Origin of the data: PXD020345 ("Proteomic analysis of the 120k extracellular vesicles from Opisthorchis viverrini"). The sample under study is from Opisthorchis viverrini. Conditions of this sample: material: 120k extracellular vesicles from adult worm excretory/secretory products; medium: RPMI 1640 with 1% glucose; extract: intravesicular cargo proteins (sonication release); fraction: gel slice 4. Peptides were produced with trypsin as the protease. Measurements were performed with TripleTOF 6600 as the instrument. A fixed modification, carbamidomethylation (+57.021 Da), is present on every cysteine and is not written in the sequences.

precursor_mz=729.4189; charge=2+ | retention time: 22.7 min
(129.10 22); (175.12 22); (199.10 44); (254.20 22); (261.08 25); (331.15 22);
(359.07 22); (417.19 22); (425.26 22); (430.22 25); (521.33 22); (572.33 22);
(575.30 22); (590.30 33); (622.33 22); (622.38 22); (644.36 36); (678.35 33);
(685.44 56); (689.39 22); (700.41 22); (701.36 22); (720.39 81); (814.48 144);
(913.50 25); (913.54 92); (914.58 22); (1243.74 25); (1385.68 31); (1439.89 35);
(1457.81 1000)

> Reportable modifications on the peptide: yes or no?
No, none.

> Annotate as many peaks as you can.
175.12 is y1, 685.44 is y6, 814.48 is y7, 913.54 is y8, 521.33 is y9++, 1243.74 is y11, 417.19 is b4, 644.36 is b6, 720.39 is precursor-H2O++, 1457.81 is precursor

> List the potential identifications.
LTSDKVELGVLQR [0.99]